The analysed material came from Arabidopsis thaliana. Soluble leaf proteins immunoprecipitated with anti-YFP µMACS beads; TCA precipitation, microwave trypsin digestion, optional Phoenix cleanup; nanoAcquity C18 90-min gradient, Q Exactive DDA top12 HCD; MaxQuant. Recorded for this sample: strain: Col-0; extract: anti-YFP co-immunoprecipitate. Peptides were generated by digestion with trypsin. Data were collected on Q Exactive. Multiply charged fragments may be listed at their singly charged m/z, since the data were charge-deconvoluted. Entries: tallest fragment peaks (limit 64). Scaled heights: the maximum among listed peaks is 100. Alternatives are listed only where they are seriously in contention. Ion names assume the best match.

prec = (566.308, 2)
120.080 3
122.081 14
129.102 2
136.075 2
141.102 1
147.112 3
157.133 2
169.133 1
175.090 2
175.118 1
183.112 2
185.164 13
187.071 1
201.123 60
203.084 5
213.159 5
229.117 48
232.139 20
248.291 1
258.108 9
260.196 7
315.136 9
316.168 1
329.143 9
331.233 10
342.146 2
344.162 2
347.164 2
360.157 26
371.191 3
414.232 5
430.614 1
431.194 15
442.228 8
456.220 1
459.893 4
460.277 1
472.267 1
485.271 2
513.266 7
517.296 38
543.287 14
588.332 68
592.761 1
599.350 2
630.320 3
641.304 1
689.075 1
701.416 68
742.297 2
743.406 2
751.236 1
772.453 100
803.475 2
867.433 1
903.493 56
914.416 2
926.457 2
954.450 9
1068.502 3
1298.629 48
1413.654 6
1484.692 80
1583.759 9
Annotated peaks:
y1	147.112
y2	260.196
y3	331.233
y4	460.277
y5	517.296
y6	588.332
y7	701.416
y8	772.453
y9	903.493
b2	229.117
b3	360.157
b4	431.194
y1-H2O	129.102
b3-H2O	342.146
a2	201.123
internal MA-CO	175.090
internal GE	187.071
internal MA	203.084
internal AGE	258.108
internal LMA	316.168
internal AGEA	329.143
internal IAGE	371.191
Peptide call: DLMAIAGEALK
Confidence: 99%
Mods: none; Molecular formula: C49H86N12O16S; Monoisotopic mass: 1130.6005 Da; Backbone bonds with an ion: 9 of 10; Neutral mass: 1130.601 Da